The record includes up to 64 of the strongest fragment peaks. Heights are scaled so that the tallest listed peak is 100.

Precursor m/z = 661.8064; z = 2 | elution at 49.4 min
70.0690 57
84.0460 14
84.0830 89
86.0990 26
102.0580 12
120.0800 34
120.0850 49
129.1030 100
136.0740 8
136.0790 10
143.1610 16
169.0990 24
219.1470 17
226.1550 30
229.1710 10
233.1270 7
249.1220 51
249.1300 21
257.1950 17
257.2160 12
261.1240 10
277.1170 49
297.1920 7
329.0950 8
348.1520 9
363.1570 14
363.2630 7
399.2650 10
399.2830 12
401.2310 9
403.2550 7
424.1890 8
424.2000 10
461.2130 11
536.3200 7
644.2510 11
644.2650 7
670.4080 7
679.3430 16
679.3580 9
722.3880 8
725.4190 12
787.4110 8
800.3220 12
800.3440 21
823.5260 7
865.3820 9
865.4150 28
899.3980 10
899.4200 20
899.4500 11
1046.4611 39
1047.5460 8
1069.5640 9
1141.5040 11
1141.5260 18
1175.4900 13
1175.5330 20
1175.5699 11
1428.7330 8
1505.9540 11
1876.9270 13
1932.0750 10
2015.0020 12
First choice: FEFVRPYSDY
Probability: 99%
Alternative assignments: none close
Chemical formula: C64H83N13O18 | Mass error: +0.3 ppm | Explained intensity: 22% | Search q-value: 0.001 | Source protein: Cyclin-T1 (CCNT1, O60563) | Residues: 681-690 | Taxon: Homo sapiens | Measured neutral mass: 1321.598 Da
Identified fragments: immonium F at 120.08, immonium Y at 136.07, a2+ at 249.12, b2+ at 277.12, int. PYS at 348.15, b3+ at 424.19, y5+ at 644.25, b5+ at 679.36, y6+ at 800.34, y7+ at 899.42, b9+ at 1141.53, y9+ at 1175.53

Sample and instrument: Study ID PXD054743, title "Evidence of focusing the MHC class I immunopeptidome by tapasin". The sample under study is from Homo sapiens. The study asks whether the peptide-editing chaperone tapasin focuses the MHC class I peptide repertoire toward high-affinity ligands. MHC class I peptides were eluted from 721.220 cells engineered to express tapasin and one of three closely related allomorphs: HLA-B*44:02 (tapasin dependent), HLA-B*44:05 (tapasin independent) or HLA-B*44:05 W147A (tapasin dependent). The peptides of each line were fractionated into pools and analysed by mass spectrometry. Recorded for this sample: strain: LCL 721.220; material: B-lymphoblast cell line; genotype: HLA-B*44:02 with tapasin; extract: MHC class I immunoaffinity purified peptides, acid eluted; fraction: 2. No protease digestion was performed before the peptides were measured. The instrument used was TripleTOF 5600.